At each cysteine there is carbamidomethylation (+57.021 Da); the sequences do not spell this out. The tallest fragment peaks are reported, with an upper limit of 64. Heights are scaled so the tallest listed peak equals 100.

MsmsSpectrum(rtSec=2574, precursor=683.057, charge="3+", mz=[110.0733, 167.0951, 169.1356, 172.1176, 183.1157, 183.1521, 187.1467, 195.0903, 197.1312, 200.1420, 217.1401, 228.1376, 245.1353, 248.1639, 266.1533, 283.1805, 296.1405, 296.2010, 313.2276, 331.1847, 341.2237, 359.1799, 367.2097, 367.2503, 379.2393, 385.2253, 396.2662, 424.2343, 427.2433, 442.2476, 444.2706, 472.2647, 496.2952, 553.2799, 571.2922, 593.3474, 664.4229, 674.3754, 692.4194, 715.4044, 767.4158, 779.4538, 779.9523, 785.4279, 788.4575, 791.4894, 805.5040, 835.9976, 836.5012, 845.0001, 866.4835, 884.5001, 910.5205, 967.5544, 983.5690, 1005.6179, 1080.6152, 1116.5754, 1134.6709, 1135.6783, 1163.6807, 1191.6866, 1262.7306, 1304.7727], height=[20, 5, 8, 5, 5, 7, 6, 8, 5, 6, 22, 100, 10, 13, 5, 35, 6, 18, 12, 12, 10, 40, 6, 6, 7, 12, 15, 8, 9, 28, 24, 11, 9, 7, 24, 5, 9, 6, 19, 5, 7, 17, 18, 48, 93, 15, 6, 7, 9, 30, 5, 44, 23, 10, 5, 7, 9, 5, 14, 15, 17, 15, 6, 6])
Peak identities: 248.1639: y2; 385.2253: y3; 442.2476: y4; 571.2922: y5; 785.4279: y7; 884.5001: y8; 983.5690: y9; 1080.6152: y10; 788.4575: y14++; 845.0001: y15++; 910.5205: y16++; 228.1376: b3; 359.1799: b4; 472.2647: b5; 967.5544: b9; 1163.6807: b11; 367.2097: y3-H2O; 424.2343: y4-H2O; 553.2799: y5-H2O; 767.4158: y7-H2O; 866.4835: y8-H2O; 779.4538: y14-H2O++; 835.9976: y15-H2O++; 200.1420: a3; 331.1847: a4; 444.2706: a5; 1135.6783: a11; 167.0951: int(GH-CO); 169.1356: int(PV-CO); 195.0903: int(GH); 197.1312: int(PV); 217.1401: int(LM-CO); 245.1353: int(LM); 296.1405: int(GHT); 296.2010: int(PVV); 367.2503: int(PLR); 496.2952: int(PLRE); 593.3474: int(PLREP); 692.4194: int(PLREPV); 110.0733: imm(H); 779.9523: y14-H2O++ iso1; 836.5012: y15-H2O++ iso1
Possible sequences:
* GGLMLPLREPVVTLEGHTK [99%]
Calculated mass: 2046.1296 Da; Backbone bonds with an ion: 11 of 18; Protein's organism: Homo sapiens; Measured neutral mass: 2046.149 Da; Stretches of unproven order: G1-L3, P6-E9, T13-L14, T18-K19

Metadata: The origin of the sample is Homo sapiens. The fragmentation method was HCD.